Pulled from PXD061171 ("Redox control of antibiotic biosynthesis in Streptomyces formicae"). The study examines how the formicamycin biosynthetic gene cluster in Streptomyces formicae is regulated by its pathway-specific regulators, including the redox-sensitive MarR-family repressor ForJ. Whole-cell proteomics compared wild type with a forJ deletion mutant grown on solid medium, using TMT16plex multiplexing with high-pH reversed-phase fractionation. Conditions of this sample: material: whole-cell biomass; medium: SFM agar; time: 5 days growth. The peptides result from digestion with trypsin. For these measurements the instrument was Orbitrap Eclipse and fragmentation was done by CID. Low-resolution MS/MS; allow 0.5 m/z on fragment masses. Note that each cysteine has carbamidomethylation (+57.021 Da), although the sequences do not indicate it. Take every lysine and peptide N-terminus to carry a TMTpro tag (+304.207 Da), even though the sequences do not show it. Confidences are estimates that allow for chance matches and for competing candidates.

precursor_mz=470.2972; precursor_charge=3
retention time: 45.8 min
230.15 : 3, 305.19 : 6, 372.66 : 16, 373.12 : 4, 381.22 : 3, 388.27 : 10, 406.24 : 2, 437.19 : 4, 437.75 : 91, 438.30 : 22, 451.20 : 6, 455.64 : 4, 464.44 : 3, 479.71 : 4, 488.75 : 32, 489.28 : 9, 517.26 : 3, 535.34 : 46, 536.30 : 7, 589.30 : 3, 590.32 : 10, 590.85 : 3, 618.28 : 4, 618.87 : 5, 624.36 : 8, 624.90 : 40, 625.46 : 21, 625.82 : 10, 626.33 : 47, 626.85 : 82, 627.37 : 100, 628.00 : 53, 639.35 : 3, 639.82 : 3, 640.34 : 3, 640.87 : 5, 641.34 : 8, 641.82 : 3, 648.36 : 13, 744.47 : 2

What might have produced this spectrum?
TELPGRK [0.95]

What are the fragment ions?
y1	451.20
y4(2+)	381.22
y5(2+)	437.75
b1	406.24
b2	535.34
b3	648.36
b6(2+)	479.71
y2-NH3	590.32
b2-H2O	517.26
b2+i	536.30

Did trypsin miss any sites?
The enzyme failed to cut after R6, giving a count of 1.